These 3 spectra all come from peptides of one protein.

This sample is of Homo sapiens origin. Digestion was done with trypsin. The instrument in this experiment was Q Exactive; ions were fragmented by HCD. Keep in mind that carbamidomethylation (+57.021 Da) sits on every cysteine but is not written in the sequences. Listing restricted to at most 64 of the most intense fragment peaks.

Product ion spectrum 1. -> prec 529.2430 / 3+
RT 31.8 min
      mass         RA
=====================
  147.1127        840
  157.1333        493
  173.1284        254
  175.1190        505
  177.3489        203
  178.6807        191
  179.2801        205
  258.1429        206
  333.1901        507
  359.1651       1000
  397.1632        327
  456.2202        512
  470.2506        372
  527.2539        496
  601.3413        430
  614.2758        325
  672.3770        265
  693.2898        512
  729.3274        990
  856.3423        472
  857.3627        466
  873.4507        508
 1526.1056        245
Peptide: SRDPASDQMQHWK [firm]
Peaks accounted for:
359.17	b(3)
729.33	b(7)
147.11	y(1)
456.22	b(4)
333.19	y(2)
527.25	b(5)
857.36	b(8)
470.25	y(3)
397.16	int MQH
614.28	y(10)++

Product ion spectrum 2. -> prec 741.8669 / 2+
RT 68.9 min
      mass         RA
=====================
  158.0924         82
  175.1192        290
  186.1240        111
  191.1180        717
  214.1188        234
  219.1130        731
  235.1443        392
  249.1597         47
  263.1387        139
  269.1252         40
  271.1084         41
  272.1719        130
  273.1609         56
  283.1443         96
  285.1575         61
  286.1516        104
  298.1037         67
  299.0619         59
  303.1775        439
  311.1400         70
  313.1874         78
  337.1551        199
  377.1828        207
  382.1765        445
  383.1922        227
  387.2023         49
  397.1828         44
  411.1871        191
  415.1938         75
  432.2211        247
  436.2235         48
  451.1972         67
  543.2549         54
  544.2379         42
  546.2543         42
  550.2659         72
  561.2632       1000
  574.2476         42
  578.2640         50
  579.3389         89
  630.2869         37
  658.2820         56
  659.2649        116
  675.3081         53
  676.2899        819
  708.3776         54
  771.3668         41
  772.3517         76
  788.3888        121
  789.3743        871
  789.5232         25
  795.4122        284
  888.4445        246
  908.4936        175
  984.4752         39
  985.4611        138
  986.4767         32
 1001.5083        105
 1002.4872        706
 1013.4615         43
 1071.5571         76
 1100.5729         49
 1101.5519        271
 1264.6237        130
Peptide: AFYVNVLN(+0.98)EEQR [firm]
Peaks accounted for:
561.26	y(4)
789.37	y(6)
676.29	y(5)
219.11	b(2)
191.12	a(2)
1002.49	y(8)
382.18	b(3)
303.18	y(2)
235.14	int YV-CO
175.12	y(1)
1101.55	y(9)
432.22	y(3)
888.44	y(7)
214.12	int VN
377.18	int YVN
263.14	int YV
985.46	y(8)-NH3
1264.62	y(10)
659.26	y(5)-NH3
186.12	int VN-CO
286.15	y(2)-NH3
283.14	int FY-CO
158.09	y(1)-NH3
313.19	int VNV
772.35	y(6)-NH3
415.19	y(3)-NH3
311.14	int FY
658.28	y(5)-H2O
543.25	y(4)-H2O
578.26	b(5)-NH3
544.24	y(4)-NH3
771.37	y(6)-H2O
984.48	y(8)-H2O

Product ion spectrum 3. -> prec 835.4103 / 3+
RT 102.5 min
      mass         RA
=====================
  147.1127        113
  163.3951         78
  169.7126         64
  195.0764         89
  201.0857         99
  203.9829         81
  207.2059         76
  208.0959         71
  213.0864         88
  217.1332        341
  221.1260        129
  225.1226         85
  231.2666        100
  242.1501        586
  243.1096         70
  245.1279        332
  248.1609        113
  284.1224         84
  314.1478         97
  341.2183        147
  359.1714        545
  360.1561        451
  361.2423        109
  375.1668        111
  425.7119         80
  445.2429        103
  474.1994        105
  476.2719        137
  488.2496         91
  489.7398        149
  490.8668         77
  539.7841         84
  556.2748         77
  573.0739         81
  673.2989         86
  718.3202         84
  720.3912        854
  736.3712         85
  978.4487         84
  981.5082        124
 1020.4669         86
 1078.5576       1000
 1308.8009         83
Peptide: IQVM(+15.99)TFNQAETFPFNPFDLTK [firm]
Peaks accounted for:
1078.56	y(9)
720.39	y(6)
242.15	b(2)
359.17	int PFN
360.16	int PFD
217.13	int FP-CO
245.13	int FP
341.22	b(3)
476.27	y(4)
981.51	y(8)
248.16	y(2)
147.11	y(1)
375.17	int QVM(+15.99)
361.24	y(3)
474.20	int NPFD
201.09	int AE
314.15	int NQA
488.25	b(4)
736.37	b(6)
225.12	b(2)-NH3
539.78	y(9)++
718.32	int PFNPFD
243.11	int NQ

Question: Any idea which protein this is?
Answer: Catalase (CAT, P04040).

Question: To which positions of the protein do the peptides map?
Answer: SRDPASDQMQHWK (4-16), IQVMTFNQAETFPFNPFDLTK (281-301), AFYVNVLNEEQR (445-456).

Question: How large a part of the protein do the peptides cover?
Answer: They account for 46 of the protein's 527 residues (9%).